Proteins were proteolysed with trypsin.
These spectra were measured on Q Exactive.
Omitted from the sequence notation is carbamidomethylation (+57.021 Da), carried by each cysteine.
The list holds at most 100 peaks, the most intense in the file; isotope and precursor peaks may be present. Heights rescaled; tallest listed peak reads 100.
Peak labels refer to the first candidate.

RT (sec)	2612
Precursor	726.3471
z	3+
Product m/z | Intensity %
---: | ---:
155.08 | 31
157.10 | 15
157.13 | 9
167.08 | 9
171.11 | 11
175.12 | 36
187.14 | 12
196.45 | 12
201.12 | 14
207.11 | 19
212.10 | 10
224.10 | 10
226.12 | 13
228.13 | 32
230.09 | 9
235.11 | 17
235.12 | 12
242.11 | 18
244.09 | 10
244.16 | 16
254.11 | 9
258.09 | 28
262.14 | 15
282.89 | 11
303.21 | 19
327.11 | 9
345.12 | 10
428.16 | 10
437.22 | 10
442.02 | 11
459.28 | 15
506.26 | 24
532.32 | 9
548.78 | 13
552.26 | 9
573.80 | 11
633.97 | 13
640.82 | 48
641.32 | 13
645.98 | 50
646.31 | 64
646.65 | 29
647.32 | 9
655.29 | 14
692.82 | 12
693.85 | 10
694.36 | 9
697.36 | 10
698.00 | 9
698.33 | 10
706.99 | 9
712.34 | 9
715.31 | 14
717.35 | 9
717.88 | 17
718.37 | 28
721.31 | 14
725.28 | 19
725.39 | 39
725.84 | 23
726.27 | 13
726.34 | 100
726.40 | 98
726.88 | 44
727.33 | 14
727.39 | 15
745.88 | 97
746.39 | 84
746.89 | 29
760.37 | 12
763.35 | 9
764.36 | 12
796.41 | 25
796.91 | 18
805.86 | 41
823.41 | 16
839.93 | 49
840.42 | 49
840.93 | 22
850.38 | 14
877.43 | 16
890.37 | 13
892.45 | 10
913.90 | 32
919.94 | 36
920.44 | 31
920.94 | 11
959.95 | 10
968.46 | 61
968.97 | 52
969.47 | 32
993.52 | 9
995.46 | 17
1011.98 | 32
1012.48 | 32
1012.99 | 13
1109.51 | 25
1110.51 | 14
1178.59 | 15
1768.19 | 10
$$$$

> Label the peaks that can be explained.
ion	m/z
y(1)+	175.12
y(3)+	459.28
y(10)++	548.78
y(12)++	640.82
y(13)++	697.36
y(14)++	745.88
y(15)++	796.41
y(16)++	839.93
y(17)++	919.94
y(18)++	968.46
y(18)+++	645.98
y(19)++	1011.98
b(2)+	155.08
b(3)+	242.11
y(18)-NH3++	959.95
b(3)-H2O+	224.10
SPC-H2O internal	327.11
SPC internal	345.12
y(12)++ isotope	641.32
y(18)+++ isotope	646.31
y(18)+++ 2nd isotope	646.65
y(14)++ isotope	746.39
y(14)++ 2nd isotope	746.89
y(15)++ isotope	796.91
y(16)++ isotope	840.42
y(16)++ 2nd isotope	840.93
y(17)++ isotope	920.44
y(17)++ 2nd isotope	920.94
y(18)++ isotope	968.97
y(18)++ 2nd isotope	969.47
y(19)++ isotope	1012.48
y(19)++ 2nd isotope	1012.99

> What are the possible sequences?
{"GPSPCSTPLPSPSGPPSDQRR": "90%"}